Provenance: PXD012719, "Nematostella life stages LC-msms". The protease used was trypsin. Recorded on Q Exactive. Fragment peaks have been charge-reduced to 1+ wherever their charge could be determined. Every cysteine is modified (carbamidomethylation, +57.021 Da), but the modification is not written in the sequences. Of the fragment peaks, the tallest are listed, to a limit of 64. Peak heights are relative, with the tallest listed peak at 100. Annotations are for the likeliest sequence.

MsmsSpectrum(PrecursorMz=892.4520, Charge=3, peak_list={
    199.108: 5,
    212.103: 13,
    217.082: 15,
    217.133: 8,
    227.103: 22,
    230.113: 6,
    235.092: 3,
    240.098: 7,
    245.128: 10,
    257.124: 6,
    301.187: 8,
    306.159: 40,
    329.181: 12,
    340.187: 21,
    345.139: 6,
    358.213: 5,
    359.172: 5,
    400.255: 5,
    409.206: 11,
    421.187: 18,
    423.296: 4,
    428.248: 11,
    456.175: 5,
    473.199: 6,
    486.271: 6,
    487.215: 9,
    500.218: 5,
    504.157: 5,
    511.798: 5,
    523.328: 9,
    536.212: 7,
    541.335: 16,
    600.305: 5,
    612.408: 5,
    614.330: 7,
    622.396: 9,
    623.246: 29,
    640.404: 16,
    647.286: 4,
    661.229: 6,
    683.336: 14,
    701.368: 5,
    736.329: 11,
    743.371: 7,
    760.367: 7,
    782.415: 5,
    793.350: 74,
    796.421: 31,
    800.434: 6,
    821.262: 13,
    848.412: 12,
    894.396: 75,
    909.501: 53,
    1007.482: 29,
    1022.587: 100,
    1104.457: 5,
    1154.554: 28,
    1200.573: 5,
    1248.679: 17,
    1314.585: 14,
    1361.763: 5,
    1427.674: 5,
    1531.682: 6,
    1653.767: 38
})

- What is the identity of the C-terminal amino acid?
  R, arginine.

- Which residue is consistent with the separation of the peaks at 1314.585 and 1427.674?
  Between the peaks lies a gap of 113.089, matching leucine or isoleucine (L/I), for which the residue mass is 113.084.

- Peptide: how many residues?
  It contains 24 residues.

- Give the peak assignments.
  306.159	y2
421.187	y3
536.212	y4
623.246	y5
736.329	y6
793.350	y7
894.396	y8
1007.482	y9
1154.554	y10
1314.585	y11
1427.674	y12
1653.767	y14
487.215	b5
683.336	b7
796.421	b8
909.501	b9
1022.587	b10
511.798	b10(2+)
1248.679	b12
1361.763	b13
199.108	int(PE-CO)
227.103	int(PE)
340.187	int(LPE)
423.296	int(PVLL)
500.218	int(PELC)
647.286	int(PELCF)
760.367	int(PELCFL)

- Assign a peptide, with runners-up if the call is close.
  1) KGADDPVLLLPELCFLTGLSDDMR (prob. 99%)

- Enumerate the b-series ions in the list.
  b5, b7, b8, b9, b10, b12 and b13.

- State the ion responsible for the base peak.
  The signal at m/z 1022.587 corresponds to b10, namely the first 10 residues (KGADDPVLLL), charge 1+.